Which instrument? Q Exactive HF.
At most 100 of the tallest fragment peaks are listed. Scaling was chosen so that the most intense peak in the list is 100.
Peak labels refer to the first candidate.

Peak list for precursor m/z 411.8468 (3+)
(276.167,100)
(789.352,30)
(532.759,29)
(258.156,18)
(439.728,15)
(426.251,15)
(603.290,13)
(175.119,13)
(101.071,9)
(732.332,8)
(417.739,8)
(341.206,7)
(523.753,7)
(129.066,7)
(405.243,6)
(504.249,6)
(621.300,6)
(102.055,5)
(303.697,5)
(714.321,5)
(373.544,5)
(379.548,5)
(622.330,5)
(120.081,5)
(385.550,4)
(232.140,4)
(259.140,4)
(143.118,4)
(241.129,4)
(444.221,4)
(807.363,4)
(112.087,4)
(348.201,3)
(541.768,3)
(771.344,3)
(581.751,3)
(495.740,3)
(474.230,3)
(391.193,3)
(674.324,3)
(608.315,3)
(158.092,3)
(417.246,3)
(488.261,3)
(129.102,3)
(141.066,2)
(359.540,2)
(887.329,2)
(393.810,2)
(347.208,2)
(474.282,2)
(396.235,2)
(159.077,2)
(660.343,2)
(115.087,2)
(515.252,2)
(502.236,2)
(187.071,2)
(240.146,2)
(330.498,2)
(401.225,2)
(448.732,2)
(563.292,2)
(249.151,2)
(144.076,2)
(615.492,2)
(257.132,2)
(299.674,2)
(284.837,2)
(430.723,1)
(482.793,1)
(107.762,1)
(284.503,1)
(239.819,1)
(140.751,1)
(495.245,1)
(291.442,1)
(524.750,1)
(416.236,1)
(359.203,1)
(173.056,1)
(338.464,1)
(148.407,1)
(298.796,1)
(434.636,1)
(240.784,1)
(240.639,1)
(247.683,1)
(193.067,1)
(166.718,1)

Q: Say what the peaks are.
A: 101.071 = a2+ | 102.055 = imm(E) | 112.087 = imm(R-NH3) | 120.081 = imm(F) | 129.066 = b2+ | 158.092 = y1-NH3+ | 159.077 = int(GE-CO) | 175.119 = y1+ | 187.071 = int(GE) | 258.156 = y2-H2O+ | 259.140 = y2-NH3+ | 276.167 = y2+ | 391.193 = y3+ | 439.728 = y7-H3PO4++ | 444.221 = int(GETR) | 474.230 = y4-H3PO4+ | 504.249 = y8-H3PO4++ | 515.252 = b5+ | 532.759 = y9-H3PO4++ | 581.751 = y9++ | 621.300 = y5-H3PO4+

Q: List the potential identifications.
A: AGETRFT[Phospho]DTR
Chance of being right: 0.90
Competing matches: AGET[Phospho]RFTDTR - 0.05
The doubt is over which residue is modified.